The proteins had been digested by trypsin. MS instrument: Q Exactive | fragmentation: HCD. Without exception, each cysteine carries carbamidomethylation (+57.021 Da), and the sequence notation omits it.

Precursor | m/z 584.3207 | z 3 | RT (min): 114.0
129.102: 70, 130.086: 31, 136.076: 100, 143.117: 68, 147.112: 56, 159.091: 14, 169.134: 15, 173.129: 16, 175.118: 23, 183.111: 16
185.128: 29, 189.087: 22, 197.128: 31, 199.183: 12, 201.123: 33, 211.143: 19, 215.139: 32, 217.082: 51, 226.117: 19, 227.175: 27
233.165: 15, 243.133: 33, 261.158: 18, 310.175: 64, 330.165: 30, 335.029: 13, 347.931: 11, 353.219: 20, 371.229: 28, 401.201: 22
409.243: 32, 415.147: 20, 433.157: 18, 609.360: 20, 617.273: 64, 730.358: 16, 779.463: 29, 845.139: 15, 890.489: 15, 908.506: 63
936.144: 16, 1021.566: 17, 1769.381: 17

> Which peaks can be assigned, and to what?
* 147.112 = y1+ +K
* 310.175 = y2+ +Y
* 409.243 = y3+ +V
* 609.360 = y5+ +TV
* 779.463 = y7+ +GL
* 908.506 = y8+ +E
* 217.082 = b2+ +TD
* 433.157 = b4+ +SE
* 617.273 = b6+ +IA
* 730.358 = b7+ +L
* 129.102 = y1-H2O+
* 130.086 = y1-NH3+
* 890.489 = y8-H2O+
* 415.147 = b4-H2O+
* 189.087 = a2+
* 173.129 = int(TV-CO)
* 183.111 = int(TV-H2O)
* 185.128 = int(IA)
* 197.128 = int(LT-H2O)
* 201.123 = int(TV)
* 215.139 = int(LT)
* 227.175 = int(LL)
* 243.133 = int(EI)
* 330.165 = int(SEI)
* 371.229 = int(GLTV)
* 401.201 = int(SEIA)
* 136.076 = immonium Y

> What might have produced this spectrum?
  TDSEIALLEGLTVVYK (0.99)

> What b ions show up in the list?
b2, b4, b6 and b7.

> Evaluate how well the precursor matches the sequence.
The error is +0.1 ppm relative to the theoretical m/z of 584.3206.